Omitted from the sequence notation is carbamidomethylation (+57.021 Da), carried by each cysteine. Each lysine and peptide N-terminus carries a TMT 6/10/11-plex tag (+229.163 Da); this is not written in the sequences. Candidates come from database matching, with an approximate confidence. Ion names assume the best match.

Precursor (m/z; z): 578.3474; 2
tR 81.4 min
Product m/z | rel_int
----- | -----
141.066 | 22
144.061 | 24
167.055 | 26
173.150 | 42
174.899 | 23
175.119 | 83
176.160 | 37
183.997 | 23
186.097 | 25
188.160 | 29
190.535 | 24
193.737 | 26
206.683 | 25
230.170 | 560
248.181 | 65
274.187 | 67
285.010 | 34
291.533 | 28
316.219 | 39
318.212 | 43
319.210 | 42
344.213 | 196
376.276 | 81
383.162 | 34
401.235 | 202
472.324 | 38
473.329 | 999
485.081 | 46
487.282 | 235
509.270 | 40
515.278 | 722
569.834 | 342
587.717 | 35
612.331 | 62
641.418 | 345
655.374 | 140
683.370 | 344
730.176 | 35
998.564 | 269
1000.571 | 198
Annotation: 376.276 = y1; 473.329 = y2; 641.418 = y4; 344.213 = b1; 401.235 = b2; 515.278 = b3; 612.331 = b4; 683.370 = b5; 316.219 = a1; 487.282 = a3; 655.374 = a5; 569.834 = prec-NH3++; 230.170 = cleaved tag
Putative peptide: NGNPAPK (99%)
Modifications: only the fixed ones | Chemical formula: C45[13C]8H88N12[15N]2O14 | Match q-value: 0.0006 | Protein match: Basal cell adhesion molecule (BCAM, P50895) | Neutral mass: 1154.680 Da | Order not fixed by the main ion series: none

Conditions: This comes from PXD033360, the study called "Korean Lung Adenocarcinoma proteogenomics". The sample was prepared from Homo sapiens. Recorded for this sample: material: lung tissue; clinical group: never-smoker lung adenocarcinoma without EGFR or ALK alteration; extract: tryptic peptides, high-pH reversed-phase fraction, global proteome; fraction: 17. Protein cleavage by trypsin. Fragmentation by HCD; spectra measured on Q Exactive.